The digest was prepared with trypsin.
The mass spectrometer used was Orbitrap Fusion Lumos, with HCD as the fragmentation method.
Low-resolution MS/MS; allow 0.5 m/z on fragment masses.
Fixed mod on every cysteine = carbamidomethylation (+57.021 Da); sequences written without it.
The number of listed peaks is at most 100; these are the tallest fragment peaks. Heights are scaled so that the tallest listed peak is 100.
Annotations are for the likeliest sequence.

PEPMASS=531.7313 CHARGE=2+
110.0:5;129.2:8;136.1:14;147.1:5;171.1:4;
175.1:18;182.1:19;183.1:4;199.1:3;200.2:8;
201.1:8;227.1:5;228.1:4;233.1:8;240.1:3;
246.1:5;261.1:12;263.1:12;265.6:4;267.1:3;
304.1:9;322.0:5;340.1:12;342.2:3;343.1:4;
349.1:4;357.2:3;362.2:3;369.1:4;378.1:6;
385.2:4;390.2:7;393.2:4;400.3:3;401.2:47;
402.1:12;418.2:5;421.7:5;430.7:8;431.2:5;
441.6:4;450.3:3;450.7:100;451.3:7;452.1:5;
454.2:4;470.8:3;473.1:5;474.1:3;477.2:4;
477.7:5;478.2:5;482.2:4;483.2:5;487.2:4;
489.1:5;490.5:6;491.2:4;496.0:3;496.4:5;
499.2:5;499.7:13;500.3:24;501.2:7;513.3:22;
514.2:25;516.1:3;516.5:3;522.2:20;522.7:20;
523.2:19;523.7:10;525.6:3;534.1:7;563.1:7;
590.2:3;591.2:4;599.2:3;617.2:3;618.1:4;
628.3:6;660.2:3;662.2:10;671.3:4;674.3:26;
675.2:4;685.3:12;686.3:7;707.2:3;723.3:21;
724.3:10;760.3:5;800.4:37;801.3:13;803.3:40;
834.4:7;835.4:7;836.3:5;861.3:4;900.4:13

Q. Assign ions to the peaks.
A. 401.2 (y3+) | 800.4 (y7+) | 500.3 (y4+) | 522.7 (parent-H2O++) | 175.1 (y1+) | 801.3 (y7+ isotope) | 263.1 (b2+) | 685.3 (y6+) | 402.1 (y3+ isotope) | 662.2 (b6+) | 304.1 (y2+) | 563.1 (b5+) | 501.2 (y4+ isotope) | 378.1 (b3+) | 628.3 (y5+)

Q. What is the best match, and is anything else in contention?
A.
1. DM(ox)DGQVPER [99%]

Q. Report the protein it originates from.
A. PWWP domain-containing DNA repair factor 3A (Pwwp3a, Q6DID5), residues 610 to 618.